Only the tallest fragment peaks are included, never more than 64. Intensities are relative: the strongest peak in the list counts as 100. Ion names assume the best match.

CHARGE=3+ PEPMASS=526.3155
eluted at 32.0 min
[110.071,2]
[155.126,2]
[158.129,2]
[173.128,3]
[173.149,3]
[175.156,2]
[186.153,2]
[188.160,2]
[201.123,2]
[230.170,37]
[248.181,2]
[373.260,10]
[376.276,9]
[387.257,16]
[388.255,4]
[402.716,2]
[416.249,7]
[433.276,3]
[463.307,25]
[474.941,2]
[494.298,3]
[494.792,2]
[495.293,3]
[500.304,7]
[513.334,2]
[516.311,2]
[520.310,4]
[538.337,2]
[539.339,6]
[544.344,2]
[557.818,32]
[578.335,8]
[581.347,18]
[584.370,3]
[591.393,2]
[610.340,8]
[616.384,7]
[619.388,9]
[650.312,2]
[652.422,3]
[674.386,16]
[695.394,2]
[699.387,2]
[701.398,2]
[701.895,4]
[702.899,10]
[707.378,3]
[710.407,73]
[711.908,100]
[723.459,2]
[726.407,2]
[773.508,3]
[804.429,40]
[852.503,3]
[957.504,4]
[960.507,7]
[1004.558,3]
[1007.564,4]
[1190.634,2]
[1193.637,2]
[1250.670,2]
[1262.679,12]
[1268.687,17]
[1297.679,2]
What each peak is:
| m/z | ion |
|---|---|
| 230.170 | cleaved tag |
| 376.276 | y1 |
| 387.257 | b2++ |
| 388.255 | a1 |
| 402.716 | y5++ |
| 416.249 | b1 |
| 463.307 | y2 |
| 500.304 | b4++ |
| 520.310 | parent-H2O+++ |
| 557.818 | b5++ |
| 578.335 | y3 |
| 581.347 | y6++ |
| 699.387 | int. K[TMT6plex]PED |
| 707.378 | y4 |
| 773.508 | b2 |
| 804.429 | y5 |
Interpretation: [TMT6plex]-WK[TMT6plex]PEDSK[TMT6plex] - 0.99
Formula: C64[13C]12H120N13[15N]3O19 | Calculated monoisotopic mass: 1575.9229 Da | Share of listed intensity explained: 37% | Bond coverage: 6 of 6 | Organism: Felis catus | Neutral mass: 1575.925 Da

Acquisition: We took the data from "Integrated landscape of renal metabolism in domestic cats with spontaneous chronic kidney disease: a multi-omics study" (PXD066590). Derived from Felis catus. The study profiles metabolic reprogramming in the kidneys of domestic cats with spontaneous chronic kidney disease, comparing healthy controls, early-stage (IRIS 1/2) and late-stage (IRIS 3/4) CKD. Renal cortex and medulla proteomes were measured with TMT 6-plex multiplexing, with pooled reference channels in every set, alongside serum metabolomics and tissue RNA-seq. Tissue bead-beaten in RIPA, spiked with beta-lactoglobulin, reduced, alkylated, acetone precipitated, trypsin/Lys-C digested, TMT 6-plex labelled, pooled, RP and SCX cleaned; nanoLC-MS/MS on Orbitrap Fusion Lumos, three injections per TMT set. Peptides were produced with trypsin as the protease. MS used: Orbitrap Fusion Lumos.